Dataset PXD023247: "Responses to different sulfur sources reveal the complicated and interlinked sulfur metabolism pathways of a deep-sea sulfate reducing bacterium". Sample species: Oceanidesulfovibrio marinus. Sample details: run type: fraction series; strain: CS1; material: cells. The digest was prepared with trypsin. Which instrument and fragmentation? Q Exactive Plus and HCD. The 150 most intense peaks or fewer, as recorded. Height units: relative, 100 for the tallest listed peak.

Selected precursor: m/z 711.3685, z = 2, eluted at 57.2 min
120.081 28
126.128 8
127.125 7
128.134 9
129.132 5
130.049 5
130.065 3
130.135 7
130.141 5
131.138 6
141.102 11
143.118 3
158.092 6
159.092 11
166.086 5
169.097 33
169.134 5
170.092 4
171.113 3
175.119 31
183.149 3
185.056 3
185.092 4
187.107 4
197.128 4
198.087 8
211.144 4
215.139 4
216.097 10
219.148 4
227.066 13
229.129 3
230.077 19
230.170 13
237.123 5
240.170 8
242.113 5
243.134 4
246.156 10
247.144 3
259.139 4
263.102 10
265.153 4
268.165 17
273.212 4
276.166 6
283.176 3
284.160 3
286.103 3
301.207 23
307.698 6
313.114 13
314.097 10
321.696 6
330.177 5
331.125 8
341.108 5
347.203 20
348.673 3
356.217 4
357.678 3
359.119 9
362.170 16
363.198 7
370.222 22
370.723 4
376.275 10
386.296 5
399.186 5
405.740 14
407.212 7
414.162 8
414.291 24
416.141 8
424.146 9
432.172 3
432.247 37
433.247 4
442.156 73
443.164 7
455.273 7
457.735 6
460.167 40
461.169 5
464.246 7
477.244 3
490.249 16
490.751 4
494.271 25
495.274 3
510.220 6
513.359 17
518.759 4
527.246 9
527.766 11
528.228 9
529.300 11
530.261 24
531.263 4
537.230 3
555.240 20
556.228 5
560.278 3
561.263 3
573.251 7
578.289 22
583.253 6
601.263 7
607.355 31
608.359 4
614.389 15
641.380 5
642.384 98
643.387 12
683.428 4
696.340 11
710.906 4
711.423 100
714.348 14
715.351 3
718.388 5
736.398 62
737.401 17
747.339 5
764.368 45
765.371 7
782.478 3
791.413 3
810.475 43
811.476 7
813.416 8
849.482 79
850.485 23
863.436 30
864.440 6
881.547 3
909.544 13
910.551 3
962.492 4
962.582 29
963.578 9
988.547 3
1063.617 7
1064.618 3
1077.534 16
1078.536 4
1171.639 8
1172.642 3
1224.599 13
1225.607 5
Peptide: [+42.0106]-SDNTLIELFTAR (99%)
PTMs: acetylation on the N-terminus
Theoretical neutral mass: 1420.7198 Da
Explained intensity: 34%
Bond coverage: 9 of 11
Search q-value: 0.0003
Protein match: Lactate utilization protein (DQK91_10510, A0A6P1ZIQ6)
Species: Oceanidesulfovibrio marinus
Precursor neutral mass: 1420.722 Da
Residues the ladder does not order: S1-N3
Interpreted peaks: 175.119 y1, 246.156 y2, 347.203 y3, 494.271 y4, 607.355 y5, 736.398 y6, 849.482 y7, 1063.617 y9, 359.119 b3, 460.167 b4, 573.251 b5, 158.092 y1-NH3, 229.129 y2-NH3, 330.177 y3-NH3, 477.244 y4-NH3, 718.388 y6-H2O, 227.066 b2-H2O, 341.108 b3-H2O, 442.156 b4-H2O, 555.240 b5-H2O, 556.228 b5-NH3, 331.125 a3, 432.172 a4, 356.217 int. LIE, 433.247 int. LFTA, 120.081 F immonium, 126.128 reporter ion, 127.125 reporter ion, 128.134 reporter ion, 129.132 reporter ion, 130.135 reporter ion, 130.141 reporter ion, 131.138 reporter ion, 443.164 b4-H2O iso1, 461.169 b4 iso1, 495.274 y4 iso1, 608.359 y5 iso1, 737.401 y6 iso1, 850.485 y7 iso1, 1064.618 y9 iso1